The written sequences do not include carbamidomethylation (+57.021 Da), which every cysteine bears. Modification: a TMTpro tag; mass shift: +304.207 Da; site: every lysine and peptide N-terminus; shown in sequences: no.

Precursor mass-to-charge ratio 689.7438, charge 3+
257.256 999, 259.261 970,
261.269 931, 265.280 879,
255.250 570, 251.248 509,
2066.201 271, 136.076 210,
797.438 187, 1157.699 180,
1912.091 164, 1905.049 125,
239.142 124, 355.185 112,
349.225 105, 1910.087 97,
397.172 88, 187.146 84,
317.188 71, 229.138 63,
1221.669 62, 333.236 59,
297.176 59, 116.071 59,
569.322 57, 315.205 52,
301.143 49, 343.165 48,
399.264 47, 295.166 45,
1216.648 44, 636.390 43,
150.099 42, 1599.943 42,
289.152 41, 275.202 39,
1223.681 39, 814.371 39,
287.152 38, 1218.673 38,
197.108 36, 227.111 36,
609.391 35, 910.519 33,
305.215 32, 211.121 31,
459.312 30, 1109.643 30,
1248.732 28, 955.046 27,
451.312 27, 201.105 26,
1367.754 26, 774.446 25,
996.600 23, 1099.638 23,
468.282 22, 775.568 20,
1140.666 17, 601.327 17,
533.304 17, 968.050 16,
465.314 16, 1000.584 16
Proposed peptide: YTIDIPENLKPR
Est. probability: 90%
Lower-ranked matches: nothing close
Mods: only the fixed ones; Chemical formula: C82[13C]14H157N19[15N]4O26; Calculated mass: 2066.2021 Da; Precursor error: +3.6 ppm; Bond coverage: 4 of 11; Precursor neutral mass: 2066.210 Da; Stretches of unproven order: I3-D4, P6-R12
Fragment annotation: Y immonium at 136.076, whole tag at 305.215, b1 at 468.282, b2 at 569.322, b4 at 797.438, b5 at 910.519, y7-NH3 at 1140.666, y7 at 1157.699, y11 at 1599.943

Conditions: The sample under study is from Cricetulus griseus. Sample conditions: run type: fraction series; strain: CHO-K1 GS; material: cells; extract: tryptic peptides, high pH reversed-phase fraction; fraction: fraction 3. The digesting enzyme was trypsin. Which instrument? timsTOF Pro.